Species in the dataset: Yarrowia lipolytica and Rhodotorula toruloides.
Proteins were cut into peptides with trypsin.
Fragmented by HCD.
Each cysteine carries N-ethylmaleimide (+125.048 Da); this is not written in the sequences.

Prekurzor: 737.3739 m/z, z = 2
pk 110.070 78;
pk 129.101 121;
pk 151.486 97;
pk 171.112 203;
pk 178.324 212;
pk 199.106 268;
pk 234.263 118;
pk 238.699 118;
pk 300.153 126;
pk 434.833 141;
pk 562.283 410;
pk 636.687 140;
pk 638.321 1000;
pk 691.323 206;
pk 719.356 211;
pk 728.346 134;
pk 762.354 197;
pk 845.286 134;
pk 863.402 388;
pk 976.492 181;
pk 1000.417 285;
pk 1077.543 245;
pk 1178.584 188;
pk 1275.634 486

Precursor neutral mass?
Using (m/z − 1.00728) × 2, the mass is 1472.733 Da.

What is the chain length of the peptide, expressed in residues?
15 residues long.

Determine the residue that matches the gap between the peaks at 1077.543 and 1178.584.
The gap equals 101.041 and corresponds to threonine (T), which has a residue mass of 101.048.

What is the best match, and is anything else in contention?
PTPTTLTAEPGSSSK 99%

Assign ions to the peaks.
mz,ion
129.101,y1-18
171.112,a2
199.106,b2
300.153,internal TPT
562.283,y6
638.321,y13^2
691.323,y7
762.354,y8
863.402,y9
976.492,y10
1077.543,y11
1178.584,y12
1275.634,y13

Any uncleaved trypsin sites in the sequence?
Zero missed sites.